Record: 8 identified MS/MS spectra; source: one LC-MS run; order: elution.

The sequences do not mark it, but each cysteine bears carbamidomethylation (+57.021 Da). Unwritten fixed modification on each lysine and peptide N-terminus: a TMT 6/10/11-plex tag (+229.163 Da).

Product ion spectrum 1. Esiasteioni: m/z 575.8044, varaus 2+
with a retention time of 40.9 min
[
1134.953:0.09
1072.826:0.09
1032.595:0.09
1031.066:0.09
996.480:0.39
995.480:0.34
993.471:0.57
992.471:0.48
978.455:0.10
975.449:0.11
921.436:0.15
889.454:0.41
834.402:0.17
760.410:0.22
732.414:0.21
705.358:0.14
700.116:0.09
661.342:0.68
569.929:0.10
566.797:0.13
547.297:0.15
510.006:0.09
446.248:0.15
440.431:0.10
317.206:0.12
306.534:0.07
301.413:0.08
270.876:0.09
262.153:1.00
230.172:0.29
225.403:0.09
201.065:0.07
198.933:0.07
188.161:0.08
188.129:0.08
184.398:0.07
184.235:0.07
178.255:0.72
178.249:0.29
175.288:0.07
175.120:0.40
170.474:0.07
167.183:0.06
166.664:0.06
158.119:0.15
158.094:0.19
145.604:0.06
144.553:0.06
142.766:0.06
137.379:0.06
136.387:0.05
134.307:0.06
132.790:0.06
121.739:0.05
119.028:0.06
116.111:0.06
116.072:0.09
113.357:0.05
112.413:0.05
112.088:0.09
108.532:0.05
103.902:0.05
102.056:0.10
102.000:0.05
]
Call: SETNVESR (confident, 99%)
Explained peaks: 102.056 = Imm-E, 112.088 = Imm-R-NH3, 158.094 = y1-NH3+, 175.120 = y1+, 230.172 = cleaved tag, 262.153 = y2+, 317.206 = b1+, 446.248 = b2+, 547.297 = b3+, 566.797 = precursor-H2O++, 661.342 = b4+, 705.358 = y6+, 732.414 = a5+, 760.410 = b5+, 834.402 = y7+, 889.454 = b6+

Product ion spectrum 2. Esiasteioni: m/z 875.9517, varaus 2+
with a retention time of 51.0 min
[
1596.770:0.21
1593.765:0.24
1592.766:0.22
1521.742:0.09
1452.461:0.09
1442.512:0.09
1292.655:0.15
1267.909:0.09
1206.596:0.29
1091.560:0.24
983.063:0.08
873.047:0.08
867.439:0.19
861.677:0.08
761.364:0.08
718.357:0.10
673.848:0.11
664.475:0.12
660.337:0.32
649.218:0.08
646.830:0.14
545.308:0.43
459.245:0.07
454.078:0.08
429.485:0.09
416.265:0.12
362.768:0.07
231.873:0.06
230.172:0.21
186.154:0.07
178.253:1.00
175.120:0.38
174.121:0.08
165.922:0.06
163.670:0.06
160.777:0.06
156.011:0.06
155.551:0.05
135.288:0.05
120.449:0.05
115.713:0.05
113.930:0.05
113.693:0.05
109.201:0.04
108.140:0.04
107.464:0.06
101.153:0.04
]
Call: NDCKDDEQLR (confident, 98%)
Explained peaks: 175.120 = y1+, 230.172 = cleaved tag, 416.265 = y3+, 459.245 = b2+, 545.308 = y4+, 646.830 = y8++, 660.337 = y5+, 867.439 = precursor-NH3++, 1091.560 = b5+, 1206.596 = b6+, 1292.655 = y8+

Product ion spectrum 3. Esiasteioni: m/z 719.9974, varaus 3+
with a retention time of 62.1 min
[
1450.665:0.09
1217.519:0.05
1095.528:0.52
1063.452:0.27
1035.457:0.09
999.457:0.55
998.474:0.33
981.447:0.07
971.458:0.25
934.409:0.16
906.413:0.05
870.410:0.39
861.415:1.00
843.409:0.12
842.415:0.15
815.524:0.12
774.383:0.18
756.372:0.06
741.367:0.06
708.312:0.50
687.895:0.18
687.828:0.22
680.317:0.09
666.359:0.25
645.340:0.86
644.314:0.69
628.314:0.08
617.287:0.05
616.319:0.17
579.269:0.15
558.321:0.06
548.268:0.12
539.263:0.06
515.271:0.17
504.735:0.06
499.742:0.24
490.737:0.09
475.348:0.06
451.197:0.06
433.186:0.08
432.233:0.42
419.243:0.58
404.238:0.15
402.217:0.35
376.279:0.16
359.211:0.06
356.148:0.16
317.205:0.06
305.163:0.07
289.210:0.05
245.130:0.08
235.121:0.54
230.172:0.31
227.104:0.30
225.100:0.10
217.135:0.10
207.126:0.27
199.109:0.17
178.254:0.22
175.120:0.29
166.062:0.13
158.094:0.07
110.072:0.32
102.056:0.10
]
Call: SDM[Oxidation]EPEEPHSEPEPFR (confident, 99%)
Explained peaks: 102.056 = Imm-E, 110.072 = Imm-H, 158.094 = y1-NH3+, 175.120 = y1+, 199.109 = int(EP-CO), 207.126 = int(PH-CO), 217.135 = int(PF-CO), 225.100 = int(HS), 227.104 = int(EP), 230.172 = cleaved tag, 235.121 = int(PH), 245.130 = int(PF), 289.210 = a1+, 305.163 = y2-NH3+, 317.205 = b1+, 356.148 = int(EPE), 402.217 = y3-NH3+, 404.238 = a2+, 419.243 = y3+, 432.233 = b2+, 451.197 = int(EPHS), 490.737 = y8-H2O++, 499.742 = y8++, 515.271 = b3-CH4SO+, 539.263 = y9-H2O++, 548.268 = y9++, 579.269 = b3+, 628.314 = y5-NH3+, 644.314 = b4-CH4SO+, 645.340 = y5+, 680.317 = a4+, 708.312 = b4+, 741.367 = b5-CH4SO+, 756.372 = y6-H2O+, 774.383 = y6+, 843.409 = y7-H2O+, 861.415 = y7+, 870.410 = b6-CH4SO+, 906.413 = a6+, 934.409 = b6+, 981.447 = y8-NH3+, 998.474 = y8+, 999.457 = b7-CH4SO+, 1035.457 = a7+, 1063.452 = b7+, 1095.528 = y9+, 1450.665 = y12+

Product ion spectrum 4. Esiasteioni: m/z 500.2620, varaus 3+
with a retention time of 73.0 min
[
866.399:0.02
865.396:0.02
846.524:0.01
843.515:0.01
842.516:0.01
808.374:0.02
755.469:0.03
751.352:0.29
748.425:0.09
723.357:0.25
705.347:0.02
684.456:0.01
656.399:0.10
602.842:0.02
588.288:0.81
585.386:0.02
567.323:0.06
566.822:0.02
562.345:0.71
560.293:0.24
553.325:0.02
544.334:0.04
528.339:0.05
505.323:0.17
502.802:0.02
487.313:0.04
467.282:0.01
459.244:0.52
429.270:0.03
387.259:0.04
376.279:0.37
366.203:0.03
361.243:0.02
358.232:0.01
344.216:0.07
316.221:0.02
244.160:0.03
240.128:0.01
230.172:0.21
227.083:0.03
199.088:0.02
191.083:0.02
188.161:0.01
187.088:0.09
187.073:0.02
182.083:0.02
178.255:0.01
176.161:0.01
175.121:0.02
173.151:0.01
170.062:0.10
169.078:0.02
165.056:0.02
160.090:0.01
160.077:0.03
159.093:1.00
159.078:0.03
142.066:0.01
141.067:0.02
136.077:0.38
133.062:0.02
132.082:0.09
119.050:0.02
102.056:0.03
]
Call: NDEYWGEK (confident, 99%)
Explained peaks: 102.056 = Imm-E, 136.077 = Imm-Y, 159.078 = int(GE-CO), 159.093 = Imm-W, 187.073 = int(GE), 230.172 = cleaved tag, 244.160 = y2-H2O++, 316.221 = a1+, 344.216 = b1+, 366.203 = y4-NH3++, 376.279 = y1+, 459.244 = b2+, 487.313 = y2-H2O+, 505.323 = y2+, 544.334 = y3-H2O+, 560.293 = a3+, 562.345 = y3+, 588.288 = b3+, 723.357 = a4+, 748.425 = y4+, 751.352 = b4+

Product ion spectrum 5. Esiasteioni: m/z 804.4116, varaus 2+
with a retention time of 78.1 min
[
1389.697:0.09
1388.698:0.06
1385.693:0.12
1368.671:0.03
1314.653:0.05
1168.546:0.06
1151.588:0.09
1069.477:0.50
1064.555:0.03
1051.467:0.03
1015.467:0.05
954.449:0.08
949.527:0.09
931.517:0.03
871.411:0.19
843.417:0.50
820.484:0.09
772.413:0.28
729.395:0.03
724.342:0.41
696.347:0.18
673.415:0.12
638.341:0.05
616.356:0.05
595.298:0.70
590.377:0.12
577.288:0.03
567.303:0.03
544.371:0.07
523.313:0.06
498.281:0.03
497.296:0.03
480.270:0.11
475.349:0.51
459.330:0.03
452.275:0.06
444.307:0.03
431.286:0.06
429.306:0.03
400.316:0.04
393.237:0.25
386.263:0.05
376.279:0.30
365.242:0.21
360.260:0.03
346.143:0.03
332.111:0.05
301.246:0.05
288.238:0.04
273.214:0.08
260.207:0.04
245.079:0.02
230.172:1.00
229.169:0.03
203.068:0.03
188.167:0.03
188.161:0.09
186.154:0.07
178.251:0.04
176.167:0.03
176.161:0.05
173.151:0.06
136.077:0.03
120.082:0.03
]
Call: YSDEFM[Oxidation]DVK (confident, 99%)
Explained peaks: 120.082 = Imm-F, 136.077 = Imm-Y, 230.172 = cleaved tag, 332.111 = int(SDE), 365.242 = a1+, 376.279 = y1+, 393.237 = b1+, 452.275 = a2+, 475.349 = y2+, 480.270 = b2+, 567.303 = a3+, 577.288 = b3-H2O+, 590.377 = y3+, 595.298 = b3+, 673.415 = y4-CH4SO+, 696.347 = a4+, 724.342 = b4+, 772.413 = precursor-CH4SO++, 820.484 = y5-CH4SO+, 843.417 = a5+, 871.411 = b5+, 949.527 = y6-CH4SO+, 954.449 = b6-CH4SO+, 1064.555 = y7-CH4SO+, 1069.477 = b7-CH4SO+, 1151.588 = y8-CH4SO+, 1168.546 = b8-CH4SO+

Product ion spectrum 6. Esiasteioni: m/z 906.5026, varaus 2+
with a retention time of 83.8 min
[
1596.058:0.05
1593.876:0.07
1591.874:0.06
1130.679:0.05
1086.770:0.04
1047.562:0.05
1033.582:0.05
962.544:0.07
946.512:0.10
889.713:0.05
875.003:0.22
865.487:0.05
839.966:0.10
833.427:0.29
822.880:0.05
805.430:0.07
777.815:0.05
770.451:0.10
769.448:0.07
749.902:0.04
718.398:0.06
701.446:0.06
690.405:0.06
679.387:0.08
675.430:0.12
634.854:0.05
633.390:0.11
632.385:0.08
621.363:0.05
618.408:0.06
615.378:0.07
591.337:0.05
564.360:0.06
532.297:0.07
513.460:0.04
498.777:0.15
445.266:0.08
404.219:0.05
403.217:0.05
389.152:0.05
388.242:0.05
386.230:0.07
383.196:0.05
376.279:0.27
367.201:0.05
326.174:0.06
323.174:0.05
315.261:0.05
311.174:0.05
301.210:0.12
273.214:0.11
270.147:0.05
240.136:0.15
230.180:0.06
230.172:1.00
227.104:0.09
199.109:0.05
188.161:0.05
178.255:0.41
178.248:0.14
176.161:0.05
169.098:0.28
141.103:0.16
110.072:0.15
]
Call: ASGSSVDLTM[Oxidation]LEK (confident, 99%)
Explained peaks: 230.172 = cleaved tag, 273.214 = a1+, 301.210 = b1+, 376.279 = y1+, 388.242 = b2+, 445.266 = b3+, 532.297 = b4+, 618.408 = y3+, 690.405 = a6+, 701.446 = y4-CH4SO+, 718.398 = b6+, 805.430 = a7+, 833.427 = b7+, 946.512 = b8+, 962.544 = y6-NH3+, 1047.562 = b9+

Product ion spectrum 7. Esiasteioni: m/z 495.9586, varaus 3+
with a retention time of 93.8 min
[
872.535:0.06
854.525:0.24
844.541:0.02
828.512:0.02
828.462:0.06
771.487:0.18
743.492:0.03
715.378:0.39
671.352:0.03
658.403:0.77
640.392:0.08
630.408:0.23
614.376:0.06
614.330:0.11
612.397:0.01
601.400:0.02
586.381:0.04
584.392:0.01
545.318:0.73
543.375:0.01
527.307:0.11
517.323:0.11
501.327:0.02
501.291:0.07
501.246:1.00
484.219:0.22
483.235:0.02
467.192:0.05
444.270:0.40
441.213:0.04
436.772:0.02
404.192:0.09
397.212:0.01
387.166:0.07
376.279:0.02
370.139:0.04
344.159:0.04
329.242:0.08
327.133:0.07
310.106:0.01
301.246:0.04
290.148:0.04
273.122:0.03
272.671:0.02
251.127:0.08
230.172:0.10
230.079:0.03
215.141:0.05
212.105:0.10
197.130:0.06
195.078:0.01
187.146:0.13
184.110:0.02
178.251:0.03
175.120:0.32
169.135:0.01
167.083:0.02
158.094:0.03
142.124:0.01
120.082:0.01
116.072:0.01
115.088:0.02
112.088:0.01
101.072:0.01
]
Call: VDTLITIPNDR (confident, 99%)
Explained peaks: 112.088 = Imm-R-NH3, 158.094 = y1-NH3+, 175.120 = y1+, 184.110 = int(PN-CO), 187.146 = int(TL-CO), 197.130 = int(TL-H2O), 212.105 = int(PN), 215.141 = int(TL), 230.079 = int(ND), 230.172 = cleaved tag, 251.127 = y4++, 273.122 = y2-NH3+, 290.148 = y2+, 301.246 = a1+, 327.133 = int(PND), 329.242 = b1+, 387.166 = y3-NH3+, 404.192 = y3+, 444.270 = b2+, 483.235 = y4-H2O+, 484.219 = y4-NH3+, 501.246 = y4+, 517.323 = a3+, 527.307 = b3-H2O+, 545.318 = b3+, 614.330 = y5+, 630.408 = a4+, 640.392 = b4-H2O+, 658.403 = b4+, 715.378 = y6+, 743.492 = a5+, 771.487 = b5+, 828.462 = y7+, 844.541 = a6+, 854.525 = b6-H2O+, 872.535 = b6+

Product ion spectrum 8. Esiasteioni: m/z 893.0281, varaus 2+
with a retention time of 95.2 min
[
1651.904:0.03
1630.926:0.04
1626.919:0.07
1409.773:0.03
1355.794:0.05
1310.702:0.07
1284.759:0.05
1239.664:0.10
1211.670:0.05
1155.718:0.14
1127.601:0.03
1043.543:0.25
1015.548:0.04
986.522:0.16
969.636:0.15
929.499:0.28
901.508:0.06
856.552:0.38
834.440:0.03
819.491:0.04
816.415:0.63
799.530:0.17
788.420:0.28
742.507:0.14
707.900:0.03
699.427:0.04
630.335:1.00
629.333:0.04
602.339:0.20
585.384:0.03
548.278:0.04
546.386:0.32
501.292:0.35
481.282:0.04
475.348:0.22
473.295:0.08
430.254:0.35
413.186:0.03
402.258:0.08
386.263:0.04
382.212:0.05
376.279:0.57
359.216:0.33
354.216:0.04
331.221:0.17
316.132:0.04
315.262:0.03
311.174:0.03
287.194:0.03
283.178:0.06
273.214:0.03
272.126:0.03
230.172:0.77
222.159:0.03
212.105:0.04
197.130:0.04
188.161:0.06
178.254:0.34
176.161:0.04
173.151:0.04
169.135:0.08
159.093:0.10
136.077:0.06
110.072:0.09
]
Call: EAAEWIGGPVAVK (confident, 99%)
Explained peaks: 159.093 = Imm-W, 169.135 = int(PV-CO), 197.130 = int(PV), 212.105 = int(GGP), 230.172 = cleaved tag, 272.126 = int(AAE), 311.174 = int(GGPV), 316.132 = int(EW), 331.221 = a1+, 359.216 = b1+, 376.279 = y1+, 402.258 = a2+, 430.254 = b2+, 473.295 = a3+, 475.348 = y2+, 501.292 = b3+, 546.386 = y3+, 602.339 = a4+, 630.335 = b4+, 742.507 = y5+, 788.420 = a5+, 799.530 = y6+, 816.415 = b5+, 856.552 = y7+, 901.508 = a6+, 929.499 = b6+, 969.636 = y8+, 986.522 = b7+, 1015.548 = a8+, 1043.543 = b8+, 1155.718 = y9+, 1211.670 = a10+, 1239.664 = b10+, 1284.759 = y10+, 1310.702 = b11+, 1355.794 = y11+, 1409.773 = b12+

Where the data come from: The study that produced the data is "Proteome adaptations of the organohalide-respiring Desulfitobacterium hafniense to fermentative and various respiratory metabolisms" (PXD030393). organism=Desulfitobacterium hafniense DCB-2. Sample details: strain: DCB-2; material: cells; extract: OFF-Gel peptide fraction; fraction: 01. Protease for the digest: trypsin. Instrument used: Orbitrap Fusion Lumos. Fragmentation used: HCD.